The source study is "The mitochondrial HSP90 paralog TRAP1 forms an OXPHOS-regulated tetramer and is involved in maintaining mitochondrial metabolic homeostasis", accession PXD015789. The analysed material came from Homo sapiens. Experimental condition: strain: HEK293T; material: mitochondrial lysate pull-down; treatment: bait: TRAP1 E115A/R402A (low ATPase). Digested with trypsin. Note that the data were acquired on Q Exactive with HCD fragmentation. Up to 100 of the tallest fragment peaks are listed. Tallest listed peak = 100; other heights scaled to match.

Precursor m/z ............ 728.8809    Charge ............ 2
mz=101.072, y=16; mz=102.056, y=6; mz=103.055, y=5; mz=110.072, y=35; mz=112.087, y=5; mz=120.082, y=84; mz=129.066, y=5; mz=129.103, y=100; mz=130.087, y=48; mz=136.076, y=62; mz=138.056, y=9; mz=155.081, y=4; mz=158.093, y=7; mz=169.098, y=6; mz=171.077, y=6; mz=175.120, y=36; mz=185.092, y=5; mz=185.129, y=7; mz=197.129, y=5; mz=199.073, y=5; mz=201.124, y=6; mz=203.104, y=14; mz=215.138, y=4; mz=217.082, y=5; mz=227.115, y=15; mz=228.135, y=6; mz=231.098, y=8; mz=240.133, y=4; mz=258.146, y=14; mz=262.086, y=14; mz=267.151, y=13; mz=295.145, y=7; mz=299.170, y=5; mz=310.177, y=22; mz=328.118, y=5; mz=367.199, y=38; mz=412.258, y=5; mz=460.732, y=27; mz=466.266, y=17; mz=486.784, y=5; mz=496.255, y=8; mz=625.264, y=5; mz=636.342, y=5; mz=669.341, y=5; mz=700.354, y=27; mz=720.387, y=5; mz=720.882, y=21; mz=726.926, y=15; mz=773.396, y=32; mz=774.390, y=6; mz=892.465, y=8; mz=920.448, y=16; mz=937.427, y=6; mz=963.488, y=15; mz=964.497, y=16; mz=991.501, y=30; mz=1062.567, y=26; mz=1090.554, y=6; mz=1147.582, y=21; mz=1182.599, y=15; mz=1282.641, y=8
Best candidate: SRVTQSNFAVGYK
How sure: 0.90
Modified residues: none
Chemical formula: C64H101N19O20
Mass error: +0.2 ppm
Explained intensity: 60%
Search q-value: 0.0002
Protein's organism: Homo sapiens
Neutral mass: 1455.747 Da
Fragment assignments:
101.072  Imm-Q
112.087  Imm-R-NH3
120.082  Imm-F
129.103  y1-H2O
130.087  y1-NH3
136.076  Imm-Y
201.124  int VT
227.115  b2-NH3
228.135  int AVG
310.177  y2
367.199  y3
460.732  b8(2+)
466.266  y4
496.255  b9(2+)
773.396  b7
892.465  a8
920.448  b8
991.501  b9
1062.567  a10
1090.554  b10
1147.582  b11